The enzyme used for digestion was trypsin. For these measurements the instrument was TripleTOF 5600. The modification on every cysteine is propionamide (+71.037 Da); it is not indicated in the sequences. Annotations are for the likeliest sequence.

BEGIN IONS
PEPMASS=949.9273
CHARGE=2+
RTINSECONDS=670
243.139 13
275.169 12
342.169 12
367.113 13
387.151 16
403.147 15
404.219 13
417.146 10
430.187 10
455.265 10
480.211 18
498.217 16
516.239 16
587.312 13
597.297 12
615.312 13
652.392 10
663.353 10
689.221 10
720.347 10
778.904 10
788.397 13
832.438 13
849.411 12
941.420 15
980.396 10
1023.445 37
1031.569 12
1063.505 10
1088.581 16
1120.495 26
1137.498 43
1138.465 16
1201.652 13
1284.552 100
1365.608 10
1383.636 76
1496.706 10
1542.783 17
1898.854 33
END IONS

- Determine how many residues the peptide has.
  17 residues.

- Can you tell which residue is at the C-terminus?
  K (lysine).

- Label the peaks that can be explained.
  y3 +GAK = 275.169, y4 +E = 404.219, y7 +TNT = 720.347, y8 +E = 849.411, y9 +C = 1023.445, y10 +N = 1137.498, y11 +F = 1284.552, y12 +V = 1383.636, y13 +I = 1496.706, b4 = 403.147, b5 +I = 516.239, y12-H2O = 1365.608, b5-H2O = 498.217, b6-H2O = 597.297, precursor-NH3++ = 941.420, precursor = 1898.854

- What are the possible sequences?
  EGSEIVFNCETNTEGAK, probability 0.99

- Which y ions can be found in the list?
  y3, y4, y7, y8, y9, y10, y11, y12 and y13.

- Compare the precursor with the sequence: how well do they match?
  The m/z should be 949.9255 in theory, so the error is +1.9 ppm.